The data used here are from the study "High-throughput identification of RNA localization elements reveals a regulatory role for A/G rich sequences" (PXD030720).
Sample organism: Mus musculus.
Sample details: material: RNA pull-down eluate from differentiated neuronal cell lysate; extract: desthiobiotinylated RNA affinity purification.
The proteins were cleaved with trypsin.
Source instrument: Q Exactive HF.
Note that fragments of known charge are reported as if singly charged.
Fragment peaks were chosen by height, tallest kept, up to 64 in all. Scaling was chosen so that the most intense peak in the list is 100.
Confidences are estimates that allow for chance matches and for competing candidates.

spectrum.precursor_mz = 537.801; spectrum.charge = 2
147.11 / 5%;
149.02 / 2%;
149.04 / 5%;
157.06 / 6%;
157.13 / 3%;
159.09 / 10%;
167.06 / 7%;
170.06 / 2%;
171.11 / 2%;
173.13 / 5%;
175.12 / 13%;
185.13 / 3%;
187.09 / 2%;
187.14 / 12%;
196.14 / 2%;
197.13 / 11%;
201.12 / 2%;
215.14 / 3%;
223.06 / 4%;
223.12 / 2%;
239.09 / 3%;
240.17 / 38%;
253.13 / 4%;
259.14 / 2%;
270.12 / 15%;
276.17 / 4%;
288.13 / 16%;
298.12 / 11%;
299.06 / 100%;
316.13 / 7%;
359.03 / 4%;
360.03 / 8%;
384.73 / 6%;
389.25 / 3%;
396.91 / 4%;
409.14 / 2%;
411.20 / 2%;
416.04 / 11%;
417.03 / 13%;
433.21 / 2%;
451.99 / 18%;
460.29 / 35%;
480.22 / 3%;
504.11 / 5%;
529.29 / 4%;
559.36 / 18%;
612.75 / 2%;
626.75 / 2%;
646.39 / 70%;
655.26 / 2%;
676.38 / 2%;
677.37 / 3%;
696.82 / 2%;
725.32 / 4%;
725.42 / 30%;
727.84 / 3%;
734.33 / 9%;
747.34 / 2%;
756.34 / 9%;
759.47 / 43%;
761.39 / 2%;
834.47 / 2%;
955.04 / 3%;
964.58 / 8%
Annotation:
175.12: y1+
276.17: y2+
389.25: y3+
460.29: y4+
559.36: y5+
646.39: y6+
759.47: y7+
316.13: b2+
259.14: y2-NH3+
298.12: b2-H2O+
411.20: b3-H2O+
288.13: a2+
529.29: p-NH3++
159.09: imm W
First choice: EWLSVAITR
P(correct): 99%
Modifications: none; Chemical formula: C49H79N13O14; Bond coverage: 7 of 8; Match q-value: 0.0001; From protein: HECT domain E3 ubiquitin protein ligase 4 (Hectd4, E9Q2E4); Protein positions: 2957-2965; Measured neutral mass: 1073.587 Da